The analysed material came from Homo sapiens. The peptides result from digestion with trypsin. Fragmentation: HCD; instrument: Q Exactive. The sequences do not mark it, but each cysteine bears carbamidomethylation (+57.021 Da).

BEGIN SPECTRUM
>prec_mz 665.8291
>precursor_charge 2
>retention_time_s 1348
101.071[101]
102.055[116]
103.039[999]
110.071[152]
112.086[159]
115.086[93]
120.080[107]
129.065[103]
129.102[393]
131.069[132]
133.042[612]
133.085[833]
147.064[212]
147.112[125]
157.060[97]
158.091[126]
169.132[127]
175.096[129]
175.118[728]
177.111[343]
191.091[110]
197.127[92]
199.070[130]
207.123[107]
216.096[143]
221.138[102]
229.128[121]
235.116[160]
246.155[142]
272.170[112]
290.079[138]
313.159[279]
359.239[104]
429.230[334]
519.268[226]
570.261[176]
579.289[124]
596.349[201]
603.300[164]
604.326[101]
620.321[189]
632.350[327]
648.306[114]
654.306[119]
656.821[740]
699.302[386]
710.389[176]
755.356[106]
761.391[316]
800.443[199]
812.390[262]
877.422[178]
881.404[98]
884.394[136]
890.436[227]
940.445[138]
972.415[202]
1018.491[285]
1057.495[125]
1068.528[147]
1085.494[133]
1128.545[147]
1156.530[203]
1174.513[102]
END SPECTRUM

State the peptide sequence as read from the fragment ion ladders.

In neutral form, the 2+ precursor at m/z 665.8291 has a mass of 1329.644 Da.

y series from the C-terminal end, starting value H2O + H+ (19.018):
y1 175.118: +156.100 = R
y2 246.155: +71.037 = A
y3 359.239: +113.084 = L/I
y4 519.268: +160.029 = C(+57.02)
y5 632.350: +113.082 = L/I
y6 761.391: +129.041 = E
y7 890.436: +129.045 = E
y8 1018.491: +128.055 = Q
The gap from the last y ion to the whole peptide (MH+) is 312.16, which corresponds to residues left unassigned

b series from the N-terminal end, starting value H+ (1.007):
b1 157.060: +156.053 = Q with the terminal +27.99
b2 313.159: +156.099 = R
b4 570.261: +257.102 = a gap that could be A + W, or C(+57.02) + P, or E + Q
b5 699.302: +129.041 = E
b6 812.390: +113.088 = L/I
b7 972.415: +160.025 = C(+57.02)
b8 1085.494: +113.079 = L/I
b9 1156.530: +71.036 = A
From the last b ion up to MH+ less water: 156.11 = R

The peptide that matches is (+27.99)-QRQEELCLAR, with a calculated mass of 1329.646 Da. Note that the steps do not separate L from I.

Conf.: 0.90
What each peak is: {"101.071": "Q immonium", "102.055": "E immonium", "112.086": "R-NH3 immonium", "129.065": "a1", "133.042": "C(cam) immonium", "157.060": "b1", "158.091": "y1-NH3", "175.118": "y1", "229.128": "y2-NH3", "246.155": "y2", "313.159": "b2", "359.239": "y3", "519.268": "y4", "570.261": "b4", "579.289": "y9-NH3++", "632.350": "y5", "656.821": "prec-H2O++", "699.302": "b5", "761.391": "y6", "812.390": "b6", "890.436": "y7", "972.415": "b7", "1018.491": "y8", "1085.494": "b8", "1128.545": "a9", "1156.530": "b9"}